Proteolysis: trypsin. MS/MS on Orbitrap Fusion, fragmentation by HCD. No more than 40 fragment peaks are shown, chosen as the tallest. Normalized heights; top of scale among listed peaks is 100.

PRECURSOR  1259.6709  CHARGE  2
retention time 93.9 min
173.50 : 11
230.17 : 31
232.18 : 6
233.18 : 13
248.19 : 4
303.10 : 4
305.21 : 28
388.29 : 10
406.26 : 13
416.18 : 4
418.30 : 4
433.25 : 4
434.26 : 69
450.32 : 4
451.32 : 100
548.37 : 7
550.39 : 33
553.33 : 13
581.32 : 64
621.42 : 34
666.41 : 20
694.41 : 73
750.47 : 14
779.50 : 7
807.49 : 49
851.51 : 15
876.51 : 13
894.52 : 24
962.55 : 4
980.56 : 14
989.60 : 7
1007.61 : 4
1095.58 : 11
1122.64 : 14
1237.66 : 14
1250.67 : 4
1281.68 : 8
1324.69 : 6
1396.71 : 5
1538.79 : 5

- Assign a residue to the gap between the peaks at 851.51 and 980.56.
  The gap comes to 129.05. The residue that fits is glutamate (E), residue mass 129.04.

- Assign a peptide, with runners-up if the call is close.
  * (+304.21)-EFLLSLDDSVDETEAVK(+304.21) | very high, 99%

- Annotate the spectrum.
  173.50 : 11 ?
230.17 : 31 ?
232.18 : 6 ?
233.18 : 13 ?
248.19 : 4 ?
303.10 : 4 ?
305.21 : 28 cleaved tag
388.29 : 10 ?
406.26 : 13 a1
416.18 : 4 ?
418.30 : 4 ?
433.25 : 4 ?
434.26 : 69 b1
450.32 : 4 ?
451.32 : 100 y1
548.37 : 7 ?
550.39 : 33 y2
553.33 : 13 a2
581.32 : 64 b2
621.42 : 34 y3
666.41 : 20 a3
694.41 : 73 b3
750.47 : 14 y4
779.50 : 7 a4
807.49 : 49 b4
851.51 : 15 y5
876.51 : 13 b5-H2O
894.52 : 24 b5
962.55 : 4 y6-H2O
980.56 : 14 y6
989.60 : 7 b6-H2O
1007.61 : 4 b6
1095.58 : 11 y7
1122.64 : 14 b7
1237.66 : 14 b8
1250.67 : 4 prec-H2O 2+
1281.68 : 8 y9
1324.69 : 6 b9
1396.71 : 5 y10
1538.79 : 5 b11

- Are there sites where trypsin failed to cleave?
  No site was missed.